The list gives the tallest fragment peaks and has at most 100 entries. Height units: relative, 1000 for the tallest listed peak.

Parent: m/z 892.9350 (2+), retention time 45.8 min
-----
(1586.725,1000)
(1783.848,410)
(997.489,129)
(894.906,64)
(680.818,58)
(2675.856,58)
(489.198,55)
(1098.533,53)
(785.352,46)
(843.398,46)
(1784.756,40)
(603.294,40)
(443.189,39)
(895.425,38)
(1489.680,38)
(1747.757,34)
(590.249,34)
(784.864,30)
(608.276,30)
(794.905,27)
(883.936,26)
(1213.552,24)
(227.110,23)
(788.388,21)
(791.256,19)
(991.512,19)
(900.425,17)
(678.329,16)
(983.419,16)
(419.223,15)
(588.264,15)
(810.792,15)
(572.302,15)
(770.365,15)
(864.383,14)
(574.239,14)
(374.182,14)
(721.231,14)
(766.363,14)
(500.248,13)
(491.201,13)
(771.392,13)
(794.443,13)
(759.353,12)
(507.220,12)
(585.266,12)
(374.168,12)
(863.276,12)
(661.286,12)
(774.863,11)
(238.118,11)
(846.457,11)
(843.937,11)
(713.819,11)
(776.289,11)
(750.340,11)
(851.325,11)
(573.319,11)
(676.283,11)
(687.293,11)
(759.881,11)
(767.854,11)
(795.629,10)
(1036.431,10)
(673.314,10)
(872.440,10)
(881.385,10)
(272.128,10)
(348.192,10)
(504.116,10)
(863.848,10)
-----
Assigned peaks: 843.40: y7, 900.43: y8, 997.49: y9, 1098.53: y10, 1213.55: y11, 680.82: y12(2+), 1489.68: y13, 1586.73: y14, 572.30: b5, 788.39: b7, 784.86: y14-H2O(2+), 785.35: y14-NH3(2+), 770.37: b7-H2O, 883.94: prec-H2O(2+), 374.17: int PEF, 489.20: int PEFD, 590.25: int PEFDT, 608.28: int PGHTQS
Proposed sequence: VVPEFDTPGHTQSWGK
How sure: 0.99
Close rivals: none found
Matched intensity: 56%
Cleavages seen: 8 of 15
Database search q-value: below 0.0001

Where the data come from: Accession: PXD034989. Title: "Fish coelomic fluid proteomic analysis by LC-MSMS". Enzyme: trypsin. The instrument in this experiment was timsTOF Pro.